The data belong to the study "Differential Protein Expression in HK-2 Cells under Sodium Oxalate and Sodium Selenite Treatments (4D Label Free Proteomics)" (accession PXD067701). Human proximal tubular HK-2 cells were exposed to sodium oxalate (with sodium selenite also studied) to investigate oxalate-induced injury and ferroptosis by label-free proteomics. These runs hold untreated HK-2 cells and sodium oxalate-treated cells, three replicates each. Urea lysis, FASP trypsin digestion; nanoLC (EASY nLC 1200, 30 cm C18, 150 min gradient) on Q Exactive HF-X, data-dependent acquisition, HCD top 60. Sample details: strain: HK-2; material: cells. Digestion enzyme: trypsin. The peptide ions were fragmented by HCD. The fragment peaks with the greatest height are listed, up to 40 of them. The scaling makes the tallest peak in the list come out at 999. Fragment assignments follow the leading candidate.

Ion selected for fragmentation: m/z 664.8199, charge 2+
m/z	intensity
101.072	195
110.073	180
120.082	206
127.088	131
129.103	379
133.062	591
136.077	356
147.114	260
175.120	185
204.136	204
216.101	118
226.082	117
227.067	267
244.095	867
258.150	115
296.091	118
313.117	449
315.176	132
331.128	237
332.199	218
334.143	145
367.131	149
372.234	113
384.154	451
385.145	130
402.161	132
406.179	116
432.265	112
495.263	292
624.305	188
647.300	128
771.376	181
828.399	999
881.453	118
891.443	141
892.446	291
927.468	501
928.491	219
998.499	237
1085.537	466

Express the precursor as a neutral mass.
The calculation (m/z − 1.00728) × 2 returns 1327.625 Da.

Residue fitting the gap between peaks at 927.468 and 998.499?
Delta = 71.031; match: alanine (A) (residue mass 71.037).

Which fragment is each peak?
| m/z | ion |
|---|---|
| 147.114 | y1 |
| 204.136 | y2 |
| 332.199 | y3 |
| 495.263 | y4 |
| 624.305 | y5 |
| 771.376 | y6 |
| 828.399 | y7 |
| 927.468 | y8 |
| 998.499 | y9 |
| 1085.537 | y10 |
| 244.095 | b2 |
| 331.128 | b3 |
| 402.161 | b4 |
| 129.103 | y1-H2O |
| 226.082 | b2-H2O |
| 227.067 | b2-NH3 |
| 313.117 | b3-H2O |
| 384.154 | b4-H2O |
| 216.101 | a2 |
| 334.143 | GFE internal |
| 101.072 | imm(Q) |
| 120.082 | imm(F) |
| 136.077 | imm(Y) |

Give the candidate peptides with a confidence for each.
1. DQSAVGFEYQGK, probability 99%

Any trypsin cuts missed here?
None.

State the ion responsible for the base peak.
m/z 828.399 is labelled y7, which refers to the last 7 residues (GFEYQGK), charge 1+.

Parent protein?
Src substrate cortactin (CTTN, Q14247), residues 133 to 144.

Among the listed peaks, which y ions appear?
y1, y2, y3, y4, y5, y6, y7, y8, y9 and y10.